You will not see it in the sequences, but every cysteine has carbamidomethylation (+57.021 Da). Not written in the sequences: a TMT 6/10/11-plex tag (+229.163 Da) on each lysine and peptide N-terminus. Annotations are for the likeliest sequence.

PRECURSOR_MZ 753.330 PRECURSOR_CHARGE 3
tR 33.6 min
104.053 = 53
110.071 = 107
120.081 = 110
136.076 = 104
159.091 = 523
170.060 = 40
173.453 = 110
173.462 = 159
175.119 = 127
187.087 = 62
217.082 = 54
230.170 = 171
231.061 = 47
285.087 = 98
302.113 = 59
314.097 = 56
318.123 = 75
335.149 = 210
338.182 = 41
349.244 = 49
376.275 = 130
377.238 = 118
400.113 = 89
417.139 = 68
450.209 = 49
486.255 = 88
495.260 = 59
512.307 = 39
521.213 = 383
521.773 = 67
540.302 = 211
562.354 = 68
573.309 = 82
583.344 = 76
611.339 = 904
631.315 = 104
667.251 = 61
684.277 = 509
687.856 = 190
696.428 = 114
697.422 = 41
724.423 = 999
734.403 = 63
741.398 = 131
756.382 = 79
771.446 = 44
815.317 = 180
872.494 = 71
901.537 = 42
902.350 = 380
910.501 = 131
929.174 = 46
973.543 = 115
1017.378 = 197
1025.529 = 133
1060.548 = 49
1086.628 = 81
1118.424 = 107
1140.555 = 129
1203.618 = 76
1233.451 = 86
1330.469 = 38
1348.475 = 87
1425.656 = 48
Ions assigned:
175.119  y1
335.149  y2
521.213  y4
684.277  y5
815.317  y6
902.350  y7
1017.378  y8
1118.424  y9
1233.451  y10
1348.475  y11
377.238  b1
540.302  b2
611.339  b3
724.423  b4
910.501  b5
1025.529  b6
1140.555  b7
318.123  y2-NH3
667.251  y5-NH3
1330.469  y11-H2O
1425.656  b10-H2O
349.244  a1
512.307  a2
583.344  a3
696.428  a4
217.082  internal-DT
231.061  internal-DD
302.113  internal-WD
417.139  internal-WDD
104.053  immonium M
120.081  immonium F
136.076  immonium Y
159.091  immonium W
230.170  intact tag
Leading candidate: FYAIWDDTDSMYGECR (99%)
Modifications: only the fixed ones
Molecular formula: C97[13C]4H141N22[15N]O32S2
Protein: EF-hand domain-containing protein 1 (EFHC1, Q5JVL4)
Taxon: Homo sapiens
Order taken from the database: G13-E14

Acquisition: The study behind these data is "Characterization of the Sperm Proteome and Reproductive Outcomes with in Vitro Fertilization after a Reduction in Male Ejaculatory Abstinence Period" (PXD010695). Sample species: Homo sapiens. The sample: material: sperm from semen; clinical group: normal. enzyme=trypsin. Tandem mass spectra were obtained on Orbitrap Fusion by means of HCD fragmentation.